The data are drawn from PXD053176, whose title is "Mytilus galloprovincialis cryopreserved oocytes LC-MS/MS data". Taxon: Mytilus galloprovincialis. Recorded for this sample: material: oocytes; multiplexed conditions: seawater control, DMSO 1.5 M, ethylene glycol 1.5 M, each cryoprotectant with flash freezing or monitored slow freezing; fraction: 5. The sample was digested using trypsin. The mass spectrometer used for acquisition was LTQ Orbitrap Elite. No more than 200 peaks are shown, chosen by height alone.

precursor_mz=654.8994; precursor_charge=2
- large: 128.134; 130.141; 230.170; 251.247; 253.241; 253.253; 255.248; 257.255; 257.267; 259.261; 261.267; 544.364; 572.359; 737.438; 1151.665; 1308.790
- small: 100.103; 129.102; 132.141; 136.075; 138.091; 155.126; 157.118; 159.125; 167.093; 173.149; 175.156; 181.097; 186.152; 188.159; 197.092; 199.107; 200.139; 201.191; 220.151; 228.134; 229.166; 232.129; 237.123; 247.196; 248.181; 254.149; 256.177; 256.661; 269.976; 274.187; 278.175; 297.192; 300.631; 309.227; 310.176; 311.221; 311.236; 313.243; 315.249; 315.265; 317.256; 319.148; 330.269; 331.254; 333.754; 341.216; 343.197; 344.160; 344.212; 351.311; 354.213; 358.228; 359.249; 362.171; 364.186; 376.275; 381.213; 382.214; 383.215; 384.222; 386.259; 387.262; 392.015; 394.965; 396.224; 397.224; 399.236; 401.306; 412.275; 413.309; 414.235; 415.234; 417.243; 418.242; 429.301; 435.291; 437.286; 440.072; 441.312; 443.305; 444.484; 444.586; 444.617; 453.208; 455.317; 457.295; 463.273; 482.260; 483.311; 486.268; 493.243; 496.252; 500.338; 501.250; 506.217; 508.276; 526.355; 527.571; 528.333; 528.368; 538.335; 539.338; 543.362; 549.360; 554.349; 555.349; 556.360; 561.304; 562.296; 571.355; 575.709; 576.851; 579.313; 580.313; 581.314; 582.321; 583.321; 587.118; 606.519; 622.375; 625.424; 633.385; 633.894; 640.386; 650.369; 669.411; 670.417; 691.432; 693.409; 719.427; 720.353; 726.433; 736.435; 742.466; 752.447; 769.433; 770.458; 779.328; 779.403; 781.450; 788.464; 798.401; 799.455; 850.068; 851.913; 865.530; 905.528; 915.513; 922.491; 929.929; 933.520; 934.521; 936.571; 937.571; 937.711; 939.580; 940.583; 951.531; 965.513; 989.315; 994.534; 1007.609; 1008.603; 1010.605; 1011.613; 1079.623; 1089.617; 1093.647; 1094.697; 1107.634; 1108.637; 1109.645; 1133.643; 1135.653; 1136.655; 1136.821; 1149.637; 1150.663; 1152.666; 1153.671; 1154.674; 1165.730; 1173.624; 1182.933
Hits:
1. (+42.01)-TAK(+229.16)PTYK(+229.16), probability 0.99
Calculated mass: 1307.7855 Da; Mass error: -0.9 ppm; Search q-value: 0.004; Source protein: Adenosylhomocysteinase (MGAL_10B091492, A0A8B6DSL8); Organism: Mytilus galloprovincialis; Order not shown by the fragments: none
Interpreted peaks: 230.170 -> cleaved tag, 737.438 -> y4, 130.141 -> reporter ion, 128.134 -> reporter ion, 572.359 -> b3, 544.364 -> a3, 1308.790 -> prec, 376.275 -> y1, 539.338 -> y2, 640.386 -> y3, 770.458 -> b5, 719.427 -> y4-H2O, 905.528 -> a6, 1094.697 -> y5, 197.092 -> b2-H2O, 1165.730 -> y6, 742.466 -> a5, 554.349 -> b3-H2O, 933.520 -> b6, 136.075 -> immonium Y, 669.411 -> b4, 752.447 -> b5-H2O, 359.249 -> y1-NH3, 622.375 -> y3-H2O, 915.513 -> b6-H2O, 670.417 -> b4 13C, 934.521 -> b6 13C, 555.349 -> b3-H2O 13C